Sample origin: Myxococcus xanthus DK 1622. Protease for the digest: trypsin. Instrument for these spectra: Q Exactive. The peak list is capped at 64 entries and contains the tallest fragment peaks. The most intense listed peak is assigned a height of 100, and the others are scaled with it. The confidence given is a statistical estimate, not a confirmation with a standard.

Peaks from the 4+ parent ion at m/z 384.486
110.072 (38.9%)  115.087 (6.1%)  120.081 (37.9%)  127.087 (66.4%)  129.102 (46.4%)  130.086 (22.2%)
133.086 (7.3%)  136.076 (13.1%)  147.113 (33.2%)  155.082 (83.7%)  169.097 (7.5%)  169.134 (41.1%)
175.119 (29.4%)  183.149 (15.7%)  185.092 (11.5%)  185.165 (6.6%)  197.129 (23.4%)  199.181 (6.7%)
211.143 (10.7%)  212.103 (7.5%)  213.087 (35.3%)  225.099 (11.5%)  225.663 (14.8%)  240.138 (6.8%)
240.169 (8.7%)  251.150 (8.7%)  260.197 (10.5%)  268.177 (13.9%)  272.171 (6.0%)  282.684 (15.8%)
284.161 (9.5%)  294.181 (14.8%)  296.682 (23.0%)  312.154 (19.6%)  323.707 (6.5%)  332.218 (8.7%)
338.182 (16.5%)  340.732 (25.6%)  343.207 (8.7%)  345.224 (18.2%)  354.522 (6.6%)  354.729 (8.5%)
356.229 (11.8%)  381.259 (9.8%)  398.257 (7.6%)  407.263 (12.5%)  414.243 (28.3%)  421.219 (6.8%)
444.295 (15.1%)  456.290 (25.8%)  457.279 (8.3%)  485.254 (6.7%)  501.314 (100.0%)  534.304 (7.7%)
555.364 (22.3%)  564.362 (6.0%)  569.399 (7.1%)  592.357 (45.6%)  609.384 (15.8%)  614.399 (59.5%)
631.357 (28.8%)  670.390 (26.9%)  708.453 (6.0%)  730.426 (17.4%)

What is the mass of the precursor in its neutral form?
1533.915 Da, the result of (m/z minus 1.00728) times 4.

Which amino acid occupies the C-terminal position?
K (lysine).

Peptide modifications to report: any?
No reportable modification.

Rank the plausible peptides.
KRLPNVPVSHLFK
Confidence: 0.99
Other contenders: none in contention

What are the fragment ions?
147.113 y(1)+ | 294.181 y(2)+ | 407.263 y(3)+ | 631.357 y(5)+ | 730.426 y(6)+ | 414.243 y(7)++ | 609.384 b(5)+ | 708.453 b(6)+ | 354.729 b(6)++ | 129.102 y(1)-H2O+ | 130.086 y(1)-NH3+ | 268.177 b(2)-NH3+ | 381.259 b(3)-NH3+ | 592.357 b(5)-NH3+ | 296.682 b(5)-NH3++ | 284.161 int(PVS) | 338.182 int(SHL) | 421.219 int(PVSH) | 485.254 int(SHLF) | 534.304 int(PVSHL) | 110.072 immonium H | 120.081 immonium F

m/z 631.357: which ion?
At m/z 631.357: y(5)+, corresponding to the last 5 residues (SHLFK), charge 1+.

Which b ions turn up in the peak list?
b5 and b6.

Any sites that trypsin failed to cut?
Yes; the enzyme missed 2, after K1 and R2.